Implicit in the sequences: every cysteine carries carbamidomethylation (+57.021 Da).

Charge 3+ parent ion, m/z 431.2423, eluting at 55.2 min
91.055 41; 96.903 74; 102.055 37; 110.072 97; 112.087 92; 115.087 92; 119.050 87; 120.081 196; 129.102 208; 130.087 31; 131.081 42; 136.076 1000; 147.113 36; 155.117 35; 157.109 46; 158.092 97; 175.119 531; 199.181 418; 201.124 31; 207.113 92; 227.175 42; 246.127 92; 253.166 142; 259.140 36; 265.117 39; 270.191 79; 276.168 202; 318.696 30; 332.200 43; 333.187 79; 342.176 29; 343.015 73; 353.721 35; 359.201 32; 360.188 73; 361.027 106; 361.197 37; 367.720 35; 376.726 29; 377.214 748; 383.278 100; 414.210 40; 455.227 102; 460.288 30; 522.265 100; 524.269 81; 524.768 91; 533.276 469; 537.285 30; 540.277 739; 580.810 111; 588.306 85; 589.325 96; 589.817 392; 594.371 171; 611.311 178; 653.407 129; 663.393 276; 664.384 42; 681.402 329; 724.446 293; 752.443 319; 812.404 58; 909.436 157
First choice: LIRPGGSAYTTR (confidence 0.99)
PTMs: none
Monoisotopic mass: 1290.7044 Da
Precursor error: +0.5 ppm
Share of listed intensity explained: 79%
Bonds covered: 9 of 11
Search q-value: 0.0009
Precursor neutral mass: 1290.705 Da
Peptide ends: one end was not made by the enzyme
Assigned peaks: immonium R-NH3 (112.087); immonium Y (136.076); y1-H2O (157.109); y1-NH3 (158.092); y1 (175.119); a2 (199.181); b2 (227.175); y2-NH3 (259.140); internal-YT (265.117); internal-IR (270.191); y2 (276.168); b7-H2O^2 (332.200); y3-H2O (359.201); y3-NH3 (360.188); b8-H2O^2 (367.720); b8^2 (376.726); y3 (377.214); b3 (383.278); y9^2 (455.227); y4-H2O (522.265); y10-H2O^2 (524.269); y10-NH3^2 (524.768); y10^2 (533.276); y4 (540.277); y11-H2O^2 (580.810); y11^2 (589.817); b6 (594.371); y5 (611.311); a7 (653.407); b7-H2O (663.393); b7-NH3 (664.384); b7 (681.402); a8 (724.446); b8 (752.443); y9 (909.436)

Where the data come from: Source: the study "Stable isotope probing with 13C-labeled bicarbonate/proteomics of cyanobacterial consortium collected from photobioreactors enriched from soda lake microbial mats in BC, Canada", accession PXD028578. The sample: organism: cyanobacterial consortium (Candidatus Phormidium alkaliphilum with heterotrophic bacteria); material: cell pellet; treatment: 13C-bicarbonate (2% 13C); setting: stirred photobioreactor, 16:8 h light:dark. The sample was digested using trypsin. For these measurements the instrument was Q Exactive and fragmentation was done by HCD.